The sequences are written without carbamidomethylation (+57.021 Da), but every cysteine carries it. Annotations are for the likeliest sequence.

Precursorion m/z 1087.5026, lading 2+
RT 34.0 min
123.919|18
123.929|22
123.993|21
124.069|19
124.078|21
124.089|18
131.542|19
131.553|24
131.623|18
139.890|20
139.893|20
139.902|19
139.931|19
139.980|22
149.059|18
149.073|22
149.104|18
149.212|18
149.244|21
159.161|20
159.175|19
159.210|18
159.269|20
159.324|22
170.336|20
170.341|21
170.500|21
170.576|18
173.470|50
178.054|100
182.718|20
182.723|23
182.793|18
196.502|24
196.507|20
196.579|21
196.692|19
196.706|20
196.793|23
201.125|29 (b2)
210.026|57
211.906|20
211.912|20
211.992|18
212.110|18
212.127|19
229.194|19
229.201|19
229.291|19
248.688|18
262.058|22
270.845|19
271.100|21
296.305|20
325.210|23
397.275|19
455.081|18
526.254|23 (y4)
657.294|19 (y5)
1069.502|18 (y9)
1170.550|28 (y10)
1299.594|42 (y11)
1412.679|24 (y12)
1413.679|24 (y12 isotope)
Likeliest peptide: SLVEDSMIETANNLMDYTK
Conf.: probable
PTMs: none
Molecular formula: C91H148N22O35S2
Precursor error: -0.6 ppm
Intensity explained: 14%
Cleavages seen: 7 of 18
Protein's organism: Kuenenia stuttgartiensis

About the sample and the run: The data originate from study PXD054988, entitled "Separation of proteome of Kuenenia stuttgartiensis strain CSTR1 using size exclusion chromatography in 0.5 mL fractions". The sample derives from Candidatus Kuenenia stuttgartensis. French press lysis, SEC (Superdex 200, 100 mM ammonium bicarbonate), GAPDH internal standard, DTT/IAA, trypsin digestion, C18 desalting, nano-LC-MS/MS on Orbitrap Fusion, 60 min gradient. Protease: trypsin. Precursors were fragmented using HCD; instrument: Orbitrap Fusion.